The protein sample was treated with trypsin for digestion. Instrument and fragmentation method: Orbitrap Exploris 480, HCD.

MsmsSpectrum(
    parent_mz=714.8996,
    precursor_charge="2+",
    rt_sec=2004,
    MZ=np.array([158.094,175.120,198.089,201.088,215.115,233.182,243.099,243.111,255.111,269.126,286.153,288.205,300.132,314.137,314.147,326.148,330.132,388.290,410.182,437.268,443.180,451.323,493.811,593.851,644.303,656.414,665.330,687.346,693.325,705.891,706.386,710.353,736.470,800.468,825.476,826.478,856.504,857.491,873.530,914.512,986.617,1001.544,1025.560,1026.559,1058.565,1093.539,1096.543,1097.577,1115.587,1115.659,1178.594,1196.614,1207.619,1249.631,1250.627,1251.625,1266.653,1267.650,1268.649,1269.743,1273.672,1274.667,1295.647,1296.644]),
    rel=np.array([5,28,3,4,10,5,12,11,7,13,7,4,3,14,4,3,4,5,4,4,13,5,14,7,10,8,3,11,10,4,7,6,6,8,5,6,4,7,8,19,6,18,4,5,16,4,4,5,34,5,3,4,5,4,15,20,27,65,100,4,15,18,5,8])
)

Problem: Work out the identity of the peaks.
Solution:
y1: 175.12
b3: 314.14
y5^2+: 493.81
b4: 443.18
b2: 243.10
b6: 693.33
y4: 873.53
y7^2+: 593.85
y2-H2O: 286.15
prec-NH3^2+: 706.39
y5: 986.62
y3: 736.47
y1-NH3: 158.09
y6: 1115.66
y4^2+: 437.27
prec-H2O^2+: 705.89
y4-NH3: 856.50
internal EAE: 330.13
a6: 665.33

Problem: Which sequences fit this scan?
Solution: [Acetyl]-AEAELHK[TMTpro]ER, almost certain, 99%

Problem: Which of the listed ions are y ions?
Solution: y1, y3, y4, y5, y6 and y7.

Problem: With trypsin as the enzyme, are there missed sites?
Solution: The number of missed sites is 1: after K7.

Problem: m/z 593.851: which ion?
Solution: The ion y7^2+ accounts for m/z 593.851: the last 7 residues (AELHKER), charge 2+.

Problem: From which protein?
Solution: PALM2-AKAP2 fusion protein (Pakap, O54931), residues 2 to 10.